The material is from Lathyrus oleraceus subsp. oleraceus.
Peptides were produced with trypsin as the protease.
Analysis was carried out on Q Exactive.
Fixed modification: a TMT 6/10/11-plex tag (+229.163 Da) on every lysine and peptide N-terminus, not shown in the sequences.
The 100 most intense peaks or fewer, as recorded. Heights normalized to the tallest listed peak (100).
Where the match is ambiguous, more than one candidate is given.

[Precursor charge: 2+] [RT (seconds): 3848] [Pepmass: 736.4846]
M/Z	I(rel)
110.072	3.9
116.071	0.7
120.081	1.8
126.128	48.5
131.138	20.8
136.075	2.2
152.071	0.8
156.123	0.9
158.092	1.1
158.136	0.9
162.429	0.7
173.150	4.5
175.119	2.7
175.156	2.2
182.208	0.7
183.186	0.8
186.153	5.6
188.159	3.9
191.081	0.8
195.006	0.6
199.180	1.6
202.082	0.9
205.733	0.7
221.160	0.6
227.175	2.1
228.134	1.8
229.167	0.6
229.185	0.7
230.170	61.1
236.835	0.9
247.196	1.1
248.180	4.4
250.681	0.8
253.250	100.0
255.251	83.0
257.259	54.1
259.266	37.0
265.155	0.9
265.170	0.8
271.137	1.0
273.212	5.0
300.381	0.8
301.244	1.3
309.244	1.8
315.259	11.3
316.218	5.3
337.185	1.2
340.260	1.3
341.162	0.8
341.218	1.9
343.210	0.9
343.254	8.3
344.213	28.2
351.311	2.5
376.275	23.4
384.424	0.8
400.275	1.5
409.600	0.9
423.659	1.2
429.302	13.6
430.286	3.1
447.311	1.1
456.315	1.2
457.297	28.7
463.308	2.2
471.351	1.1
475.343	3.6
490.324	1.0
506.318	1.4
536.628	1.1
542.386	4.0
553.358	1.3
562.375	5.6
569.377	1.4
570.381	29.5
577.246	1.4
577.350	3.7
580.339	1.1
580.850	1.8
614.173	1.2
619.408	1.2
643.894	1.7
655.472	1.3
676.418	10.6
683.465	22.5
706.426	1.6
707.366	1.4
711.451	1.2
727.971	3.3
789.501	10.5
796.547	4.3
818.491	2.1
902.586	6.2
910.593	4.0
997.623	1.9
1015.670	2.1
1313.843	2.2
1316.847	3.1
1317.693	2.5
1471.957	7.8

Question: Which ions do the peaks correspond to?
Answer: 376.275: y1; 475.343: y2; 562.375: y3; 676.418: y4; 789.501: y5; 902.586: y6; 1015.670: y7; 344.213: b1; 457.297: b2; 570.381: b3; 683.465: b4; 796.547: b5; 910.593: b6; 997.623: b7; 553.358: b3-NH3; 316.218: a1; 429.302: a2; 542.386: a3; 655.472: a4; 727.971: precursor-NH3^2+; 1471.957: precursor; 340.260: int. LLL; 341.218: int. LIN; 230.170: tag ion; 126.128: reporter; 131.138: reporter

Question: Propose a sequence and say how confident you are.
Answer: NLLLINSVK
Assignment confidence: 99%